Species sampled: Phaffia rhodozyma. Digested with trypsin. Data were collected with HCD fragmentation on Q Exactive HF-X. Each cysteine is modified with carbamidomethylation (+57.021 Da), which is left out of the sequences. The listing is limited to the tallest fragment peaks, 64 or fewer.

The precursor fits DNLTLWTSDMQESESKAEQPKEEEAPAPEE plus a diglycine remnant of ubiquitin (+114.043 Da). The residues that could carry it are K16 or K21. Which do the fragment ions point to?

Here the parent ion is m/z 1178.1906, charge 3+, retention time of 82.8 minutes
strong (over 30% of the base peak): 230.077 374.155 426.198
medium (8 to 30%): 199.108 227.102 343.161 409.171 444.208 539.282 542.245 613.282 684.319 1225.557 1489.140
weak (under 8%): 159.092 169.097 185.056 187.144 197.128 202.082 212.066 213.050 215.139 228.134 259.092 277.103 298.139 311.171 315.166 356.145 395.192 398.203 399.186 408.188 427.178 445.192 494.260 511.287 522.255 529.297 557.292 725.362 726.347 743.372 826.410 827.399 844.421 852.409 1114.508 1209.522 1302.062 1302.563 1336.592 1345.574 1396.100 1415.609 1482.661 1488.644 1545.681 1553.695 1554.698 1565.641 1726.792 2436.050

The position is K16, as in DNLTLWTSDMQESESK[GG]AEQPKEEEAPAPEE. Modification at K16 explains y11+ at 1225.557, y13+ at 1482.661 and y14+ at 1553.695; modification at K21 does not.

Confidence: 0.99
Fragment matches: 277.103 [y2+] | 374.155 [y3+] | 445.192 [y4+] | 542.245 [y5+] | 613.282 [y6+] | 1225.557 [y11+] | 1482.661 [y13+] | 1553.695 [y14+] | 1488.644 [y25++] | 230.077 [b2+] | 343.161 [b3+] | 444.208 [b4+] | 557.292 [b5+] | 743.372 [b6+] | 844.421 [b7+] | 259.092 [y2-H2O+] | 356.145 [y3-H2O+] | 1336.592 [y12-NH3+] | 212.066 [b2-H2O+] | 213.050 [b2-NH3+] | 426.198 [b4-H2O+] | 427.178 [b4-NH3+] | 539.282 [b5-H2O+] | 725.362 [b6-H2O+] | 726.347 [b6-NH3+] | 826.410 [b7-H2O+] | 827.399 [b7-NH3+] | 202.082 [a2+] | 315.166 [a3+] | 529.297 [a5+] | 169.097 [internal AP] | 187.144 [internal LT-CO] | 197.128 [internal LT-H2O] | 199.108 [internal PE-CO] | 215.139 [internal LT] | 227.102 [internal PE] | 228.134 [internal NL] | 298.139 [internal EAP] | 395.192 [internal PAPE] | 684.319 [internal PKEEEA] | 159.092 [immonium W] | 1554.698 [y14+ M+1]